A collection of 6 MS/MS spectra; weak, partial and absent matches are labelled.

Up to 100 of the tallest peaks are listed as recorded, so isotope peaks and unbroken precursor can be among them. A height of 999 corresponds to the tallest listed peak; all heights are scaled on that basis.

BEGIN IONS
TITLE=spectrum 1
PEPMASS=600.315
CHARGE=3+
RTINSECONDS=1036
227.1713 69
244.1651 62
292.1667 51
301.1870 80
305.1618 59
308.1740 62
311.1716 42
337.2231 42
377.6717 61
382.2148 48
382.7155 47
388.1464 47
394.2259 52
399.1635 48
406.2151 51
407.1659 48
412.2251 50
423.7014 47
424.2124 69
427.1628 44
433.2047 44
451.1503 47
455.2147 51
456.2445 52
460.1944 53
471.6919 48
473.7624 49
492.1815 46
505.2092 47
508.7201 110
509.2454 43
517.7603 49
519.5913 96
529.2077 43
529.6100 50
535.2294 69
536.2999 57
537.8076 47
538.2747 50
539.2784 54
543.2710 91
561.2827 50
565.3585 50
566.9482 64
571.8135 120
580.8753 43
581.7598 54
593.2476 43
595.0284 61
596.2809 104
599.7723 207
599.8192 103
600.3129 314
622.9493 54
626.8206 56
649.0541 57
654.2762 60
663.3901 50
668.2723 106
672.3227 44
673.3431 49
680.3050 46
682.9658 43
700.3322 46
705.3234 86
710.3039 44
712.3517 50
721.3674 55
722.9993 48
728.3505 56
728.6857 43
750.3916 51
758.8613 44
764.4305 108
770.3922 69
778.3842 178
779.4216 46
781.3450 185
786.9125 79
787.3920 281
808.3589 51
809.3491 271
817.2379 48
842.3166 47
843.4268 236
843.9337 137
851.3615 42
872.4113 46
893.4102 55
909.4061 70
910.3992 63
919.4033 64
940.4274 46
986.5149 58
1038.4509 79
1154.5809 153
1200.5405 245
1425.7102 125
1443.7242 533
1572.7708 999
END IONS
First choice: LLEGEDAH(+57.02)LTQYKPK
Posterior probability: 65%
Could also be: something else (35%)
Explained peaks: y_13 = 1572.7708 | y_12 = 1443.7242 | p(3+) = 600.3129 | y_14(2+) = 843.4268 | b_13(2+) = 778.3842 | y_14(2+) 13C = 843.9337 | y_12-18 = 1425.7102 | y_9(2+) = 571.8135 | y_6 = 764.4305 | b_12-18(2+) = 705.3234 | b_2 = 227.1713 | y_2 = 244.1651 | y_8(2+) = 536.2999 | b_7 = 728.3505 | y_5 = 663.3901 | b_9-18(2+) = 509.2454

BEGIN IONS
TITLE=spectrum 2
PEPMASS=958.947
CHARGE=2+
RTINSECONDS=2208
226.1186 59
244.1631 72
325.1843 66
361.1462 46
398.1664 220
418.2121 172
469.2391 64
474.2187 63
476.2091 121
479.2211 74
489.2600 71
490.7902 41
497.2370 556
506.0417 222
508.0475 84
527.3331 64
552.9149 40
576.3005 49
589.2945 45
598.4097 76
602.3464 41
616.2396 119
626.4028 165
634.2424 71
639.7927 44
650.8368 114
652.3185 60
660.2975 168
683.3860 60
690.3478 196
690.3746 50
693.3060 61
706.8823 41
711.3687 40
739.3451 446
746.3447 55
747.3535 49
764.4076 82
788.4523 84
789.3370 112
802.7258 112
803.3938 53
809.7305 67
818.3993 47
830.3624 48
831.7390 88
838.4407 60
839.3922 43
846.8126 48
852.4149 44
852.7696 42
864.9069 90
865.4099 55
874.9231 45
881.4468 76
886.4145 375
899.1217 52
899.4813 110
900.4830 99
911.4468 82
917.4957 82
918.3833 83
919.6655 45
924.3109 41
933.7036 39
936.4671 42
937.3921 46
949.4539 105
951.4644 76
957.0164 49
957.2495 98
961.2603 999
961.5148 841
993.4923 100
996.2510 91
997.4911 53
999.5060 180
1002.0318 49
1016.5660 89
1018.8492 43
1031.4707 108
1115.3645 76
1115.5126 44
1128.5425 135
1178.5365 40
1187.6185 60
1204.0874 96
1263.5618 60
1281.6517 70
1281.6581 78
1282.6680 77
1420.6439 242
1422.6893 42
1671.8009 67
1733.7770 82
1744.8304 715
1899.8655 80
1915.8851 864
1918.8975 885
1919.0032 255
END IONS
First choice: GDPQVYEELFSYAC(+71.04)PK
Posterior probability: 70%
Could also be: something else (30%)
Explained peaks: y_14 = 1744.8304 | b_5 = 497.2370 | y_6 = 739.3451 | y_7 = 886.4145 | y_11 = 1420.6439 | b_4 = 398.1664 | y_8 = 999.5060 | y_3 = 418.2121 | b_6 = 660.2975 | y_9 = 1128.5425 | b_7 = 789.3370 | b_9 = 1031.4707 | b_8 = 918.3833 | b_5-18 = 479.2211 | y_2 = 244.1631 | a_5 = 469.2391 | y_5 = 652.3185 | b_10 = 1178.5365

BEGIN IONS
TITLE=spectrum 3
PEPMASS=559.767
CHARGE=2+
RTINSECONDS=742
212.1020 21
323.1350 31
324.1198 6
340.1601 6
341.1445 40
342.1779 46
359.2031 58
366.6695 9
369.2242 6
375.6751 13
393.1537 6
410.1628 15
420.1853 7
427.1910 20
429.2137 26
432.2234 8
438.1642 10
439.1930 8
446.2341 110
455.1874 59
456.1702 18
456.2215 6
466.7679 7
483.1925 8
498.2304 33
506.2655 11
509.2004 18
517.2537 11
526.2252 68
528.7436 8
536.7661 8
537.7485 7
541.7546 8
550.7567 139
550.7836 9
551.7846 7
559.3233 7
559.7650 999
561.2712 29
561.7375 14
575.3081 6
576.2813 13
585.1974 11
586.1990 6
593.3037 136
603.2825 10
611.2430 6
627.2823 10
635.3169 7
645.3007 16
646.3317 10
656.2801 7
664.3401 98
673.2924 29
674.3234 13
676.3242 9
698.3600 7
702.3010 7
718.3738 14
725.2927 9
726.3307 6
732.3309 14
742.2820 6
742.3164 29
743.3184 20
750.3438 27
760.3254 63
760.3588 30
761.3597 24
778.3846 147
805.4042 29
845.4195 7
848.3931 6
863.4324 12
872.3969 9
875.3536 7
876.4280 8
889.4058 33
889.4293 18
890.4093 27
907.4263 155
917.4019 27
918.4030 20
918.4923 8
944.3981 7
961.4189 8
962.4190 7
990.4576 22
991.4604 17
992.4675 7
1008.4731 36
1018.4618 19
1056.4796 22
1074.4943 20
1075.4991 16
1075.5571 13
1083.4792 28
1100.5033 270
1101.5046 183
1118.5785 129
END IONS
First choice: QT(-18.01)ENAFSPSR
Posterior probability: 70%
Could also be: something else (30%)
Explained peaks: p(2+) = 559.7650 | y_8 = 907.4263 | y_7 = 778.3846 | p-18(2+) = 550.7567 | y_5 = 593.3037 | y_4 = 446.2341 | y_6 = 664.3401 | b_5 = 526.2252 | b_7 = 760.3254 | b_4 = 455.1874 | y_3 = 359.2031 | y_3-17 = 342.1779 | b_3 = 341.1445 | a_5 = 498.2304 | b_3-18 = 323.1350 | b_7-18 = 742.3164 | b_6 = 673.2924 | y_9 = 990.4576 | b_2 = 212.1020 | b_7-18 13C = 743.3184 | a_4 = 427.1910 | b_5-17 = 509.2004 | y_9 13C = 991.4604 | a_6 = 645.3007 | a_7 = 732.3309 | y_5-17 = 576.2813 | b_4-17 = 438.1642 | y_6-18 = 646.3317 | y_9 13C2 = 992.4675 | int NAFS = 420.1853 | b_3-17 = 324.1198

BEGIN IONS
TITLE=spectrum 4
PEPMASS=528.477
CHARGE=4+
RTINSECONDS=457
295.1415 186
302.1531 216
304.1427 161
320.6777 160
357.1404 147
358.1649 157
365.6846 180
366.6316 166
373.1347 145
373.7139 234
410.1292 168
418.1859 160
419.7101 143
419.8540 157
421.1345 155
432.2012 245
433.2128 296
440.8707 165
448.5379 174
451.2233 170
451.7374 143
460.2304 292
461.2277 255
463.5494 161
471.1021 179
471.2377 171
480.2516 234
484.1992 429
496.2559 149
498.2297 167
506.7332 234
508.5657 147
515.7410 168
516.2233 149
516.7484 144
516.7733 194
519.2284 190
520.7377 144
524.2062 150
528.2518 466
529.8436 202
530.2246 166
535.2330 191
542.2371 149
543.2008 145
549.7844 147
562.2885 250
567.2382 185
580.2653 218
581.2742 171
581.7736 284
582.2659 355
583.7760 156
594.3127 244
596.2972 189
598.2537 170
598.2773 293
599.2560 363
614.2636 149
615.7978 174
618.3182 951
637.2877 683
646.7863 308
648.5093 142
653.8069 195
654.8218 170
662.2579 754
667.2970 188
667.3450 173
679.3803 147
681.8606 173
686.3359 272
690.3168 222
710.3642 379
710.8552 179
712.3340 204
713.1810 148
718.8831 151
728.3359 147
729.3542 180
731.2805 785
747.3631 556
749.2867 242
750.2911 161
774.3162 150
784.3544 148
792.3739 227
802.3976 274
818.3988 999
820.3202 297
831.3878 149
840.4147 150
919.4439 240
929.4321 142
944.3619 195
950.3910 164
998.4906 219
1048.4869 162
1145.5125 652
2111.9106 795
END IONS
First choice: RM(+15.99)QN(+0.98)DSAENETAEGEEKR
Posterior probability: 95%
Explained peaks: y_7 = 818.3988 | y_5 = 618.3182 | b_6-18 = 731.2805 | b_5 = 662.2579 | y_11-18(2+) = 637.2877 | y_10-17 = 1145.5125 | y_6 = 747.3631 | b_7 = 820.3202 | y_8(2+) = 460.2304 | y_10(2+) = 581.7736 | b_3 = 432.2012 | b_6 = 749.2867 | y_8 = 919.4439 | y_6-18 = 729.3542 | y_8-18(2+) = 451.2233 | b_5-64 = 598.2537 | y_9-18(2+) = 515.7410 | b_6-17(2+) = 366.6316 | y_9 = 1048.4869 | b_2 = 304.1427 | b_6 13C = 750.2911 | y_14-17(2+) = 774.3162 | int ENE = 373.1347

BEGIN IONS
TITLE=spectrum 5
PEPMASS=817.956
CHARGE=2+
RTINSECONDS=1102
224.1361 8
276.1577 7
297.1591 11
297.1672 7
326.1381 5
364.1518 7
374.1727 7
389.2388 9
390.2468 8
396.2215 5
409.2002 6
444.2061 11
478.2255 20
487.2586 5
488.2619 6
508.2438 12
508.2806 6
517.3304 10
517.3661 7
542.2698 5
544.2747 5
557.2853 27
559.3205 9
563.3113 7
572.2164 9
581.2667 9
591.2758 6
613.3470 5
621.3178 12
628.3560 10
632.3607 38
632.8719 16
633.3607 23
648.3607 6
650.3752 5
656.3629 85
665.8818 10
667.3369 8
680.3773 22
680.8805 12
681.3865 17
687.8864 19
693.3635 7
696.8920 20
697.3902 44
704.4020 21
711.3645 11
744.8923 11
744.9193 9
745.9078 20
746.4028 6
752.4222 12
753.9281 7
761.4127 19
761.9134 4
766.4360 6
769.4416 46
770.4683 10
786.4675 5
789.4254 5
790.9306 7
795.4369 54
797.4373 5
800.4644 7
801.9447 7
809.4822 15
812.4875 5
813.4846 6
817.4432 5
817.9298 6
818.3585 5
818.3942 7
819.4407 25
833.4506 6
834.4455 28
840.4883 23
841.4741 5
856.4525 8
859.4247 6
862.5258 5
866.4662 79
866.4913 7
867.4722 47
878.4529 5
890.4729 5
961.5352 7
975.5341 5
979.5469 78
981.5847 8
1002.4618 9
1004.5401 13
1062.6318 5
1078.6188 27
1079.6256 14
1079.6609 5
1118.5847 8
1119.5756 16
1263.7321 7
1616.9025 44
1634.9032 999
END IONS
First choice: LEEK(+57.02)VLAYDKLEK
Posterior probability: 50%
Could also be: LEE(+57.02)KVLAYDKLEK (25%); something else (25%)
Positional isomers that this scan does not fully resolve.
Explained peaks (first sequence): p = 1634.9032 | b_5 = 656.3629 | y_7 = 866.4662 | y_8 = 979.5469 | y_6 = 795.4369 | y_7 13C = 867.4722 | b_6 = 769.4416 | y_5 = 632.3607 | y_9 = 1078.6188 | b_4 = 557.2853 | b_7 = 840.4883 | y_5 13C = 633.3607 | b_11(2+) = 680.3773 | y_11(2+) = 696.8920 | y_11-18(2+) = 687.8864 | y_12(2+) = 761.4127 | b_11(2+) 13C2 = 681.3865 | y_9 13C = 1079.6256 | b_11(2+) 13C = 680.8805 | b_6-17 = 752.4222 | b_12(2+) = 744.8923 | int EEK(+57.02) = 444.2061 | y_4 = 517.3304 | y_3 = 389.2388 | b_9 = 1118.5847 | y_8-18 = 961.5352 | y_10 = 1263.7321 | y_2 = 276.1577 | a_7 = 812.4875 | y_12(2+) 13C = 761.9134

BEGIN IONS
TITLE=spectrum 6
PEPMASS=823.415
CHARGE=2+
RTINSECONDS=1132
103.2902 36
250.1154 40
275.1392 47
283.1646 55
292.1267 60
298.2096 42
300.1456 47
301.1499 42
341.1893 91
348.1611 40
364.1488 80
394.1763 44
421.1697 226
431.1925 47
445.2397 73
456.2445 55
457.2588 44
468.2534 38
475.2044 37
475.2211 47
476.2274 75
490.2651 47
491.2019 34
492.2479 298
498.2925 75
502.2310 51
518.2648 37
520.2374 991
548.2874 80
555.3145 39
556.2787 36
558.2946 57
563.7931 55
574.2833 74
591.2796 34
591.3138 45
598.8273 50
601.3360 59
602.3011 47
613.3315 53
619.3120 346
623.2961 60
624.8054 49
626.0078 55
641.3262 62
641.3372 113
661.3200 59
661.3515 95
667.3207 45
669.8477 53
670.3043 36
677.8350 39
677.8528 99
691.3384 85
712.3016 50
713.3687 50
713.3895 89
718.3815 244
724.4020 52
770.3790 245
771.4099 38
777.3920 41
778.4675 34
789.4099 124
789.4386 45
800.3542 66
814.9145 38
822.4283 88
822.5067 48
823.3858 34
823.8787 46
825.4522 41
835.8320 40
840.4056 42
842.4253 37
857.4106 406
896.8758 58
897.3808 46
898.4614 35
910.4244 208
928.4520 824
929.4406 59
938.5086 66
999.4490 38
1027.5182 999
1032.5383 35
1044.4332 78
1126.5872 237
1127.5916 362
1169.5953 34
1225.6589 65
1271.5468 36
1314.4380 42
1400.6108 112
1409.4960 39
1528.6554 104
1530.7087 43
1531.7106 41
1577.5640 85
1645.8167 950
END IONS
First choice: GYAEVVVASENSVH(+57.02)K
Posterior probability: 75%
Could also be: something else (25%)
Explained peaks: y_9 = 1027.5182 | b_5 = 520.2374 | p = 1645.8167 | y_8 = 928.4520 | y_7 = 857.4106 | b_6 = 619.3120 | a_5 = 492.2479 | y_6 = 770.3790 | b_7 = 718.3815 | y_10 = 1126.5872 | b_4 = 421.1697 | y_8-18 = 910.4244 | b_8 = 789.4099 | y_5 = 641.3372 | y_12(2+) = 677.8528 | y_2 = 341.1893 | int YAE = 364.1488 | y_11 = 1225.6589 | b_3 = 292.1267 | y_10(2+) = 563.7931 | y_11(2+) = 613.3315 | b_5-18 = 502.2310 | y_13(2+) = 713.3687 | a_6 = 591.3138 | int NSV = 301.1499 | b_8-18 = 771.4099 | p-17(2+) = 814.9145

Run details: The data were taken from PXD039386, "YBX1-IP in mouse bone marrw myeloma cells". Sample species: Mus musculus. The sample: material: bone marrow myeloma cells; treatment: immunoprecipitation with anti-YBX1 antibody; extract: YBX1 immunoprecipitate, in-gel trypsin digest. Cleaved with trypsin. Acquisition: CID on Q Exactive HF.